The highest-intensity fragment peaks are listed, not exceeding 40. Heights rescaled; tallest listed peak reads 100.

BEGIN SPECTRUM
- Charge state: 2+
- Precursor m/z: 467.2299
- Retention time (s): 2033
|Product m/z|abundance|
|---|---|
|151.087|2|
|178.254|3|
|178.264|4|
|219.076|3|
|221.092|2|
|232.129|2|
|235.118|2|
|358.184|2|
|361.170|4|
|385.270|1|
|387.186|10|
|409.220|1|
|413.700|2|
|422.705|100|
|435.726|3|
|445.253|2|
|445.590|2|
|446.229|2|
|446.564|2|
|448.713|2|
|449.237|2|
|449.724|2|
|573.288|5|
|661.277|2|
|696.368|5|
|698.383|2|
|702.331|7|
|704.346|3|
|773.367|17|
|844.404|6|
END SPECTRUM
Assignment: [Acetyl]-SEKSVEAAA
Confidence in the match: strong
Formula: C38H64N10O17; Calculated monoisotopic mass: 932.4451 Da; Share of listed intensity explained: 76%; Bonds covered: 5 of 8; Taxon: Homo sapiens; Observed mass: 932.445 Da
Assigned peaks:
b8(2+): 422.705
b7: 773.367
b3: 387.186
b6: 702.331
b8: 844.404
b5: 573.288
y4: 361.170
y3: 232.129
b8-H2O(2+): 413.700

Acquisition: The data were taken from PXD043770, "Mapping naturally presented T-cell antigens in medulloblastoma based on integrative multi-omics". Sample origin: Homo sapiens. The sample: material: brain tumor tissue; clinical group: medulloblastoma; extract: HLA class I immunoprecipitation (W6/32). Data were acquired on peptides that had not been treated with a protease. Fragment spectra were generated by CID and measured on Orbitrap Fusion Lumos.